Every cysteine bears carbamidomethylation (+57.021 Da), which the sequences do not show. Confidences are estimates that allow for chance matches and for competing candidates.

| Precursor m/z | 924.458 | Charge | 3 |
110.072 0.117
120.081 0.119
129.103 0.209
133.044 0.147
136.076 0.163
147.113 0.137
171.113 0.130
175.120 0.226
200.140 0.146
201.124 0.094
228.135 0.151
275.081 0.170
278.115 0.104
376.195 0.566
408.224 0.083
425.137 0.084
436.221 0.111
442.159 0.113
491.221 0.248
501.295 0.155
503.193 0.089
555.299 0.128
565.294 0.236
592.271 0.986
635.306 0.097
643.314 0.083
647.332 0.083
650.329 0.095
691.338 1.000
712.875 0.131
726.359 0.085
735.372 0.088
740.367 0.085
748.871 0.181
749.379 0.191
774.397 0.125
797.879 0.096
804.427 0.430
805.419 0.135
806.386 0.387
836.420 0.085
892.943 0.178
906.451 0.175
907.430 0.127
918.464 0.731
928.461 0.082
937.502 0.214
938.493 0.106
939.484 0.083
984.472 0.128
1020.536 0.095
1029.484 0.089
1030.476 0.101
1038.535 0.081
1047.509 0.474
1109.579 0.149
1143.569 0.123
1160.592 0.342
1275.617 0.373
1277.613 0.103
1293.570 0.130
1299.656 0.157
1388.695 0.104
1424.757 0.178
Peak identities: 691.338 = y6 | 592.271 = y5 | 918.464 = y8 | 376.195 = y3 | 1047.509 = y9 | 804.427 = y7 | 806.386 = b15^2 | 1275.617 = y11 | 1160.592 = y10 | 491.221 = y4 | 565.294 = b5-H2O | 175.120 = y1 | 937.502 = b9 | 749.379 = b7-H2O | 748.871 = b14^2 | 275.081 = CN internal | 228.135 = NL internal | 1109.579 = b11 | 133.044 = immonium C(cam) | 200.140 = NL-CO internal | 171.113 = b2 | 555.299 = b11^2 | 984.472 = b18^2 | 1143.569 = y10-NH3 | 110.072 = immonium H | 1388.695 = y12 | 1030.476 = y9-NH3 | 635.306 = b12^2 | 797.879 = b15-NH3^2 | 1020.536 = b10-H2O | 201.124 = VT internal | 1029.484 = y9-H2O | 503.193 = CNLD internal | 740.367 = b14-NH3^2 | 1038.535 = b10
Peptide call: VAM(ox)KHPSAVTACNLDLENLVTDSNR
Match probability: 99%
Modified residues: oxidation on M3
Molecular formula: C114H191N35O41S2
Explained intensity: 72%
Protein match: Coatomer subunit gamma-1 (COPG1, Q9Y678)
Protein's organism: Homo sapiens
Order not shown by the fragments: V1-A2, M3-V9, S23-N24

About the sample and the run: This sample is of Homo sapiens origin. Proteolytic enzyme: trypsin. Ions fragmented via HCD.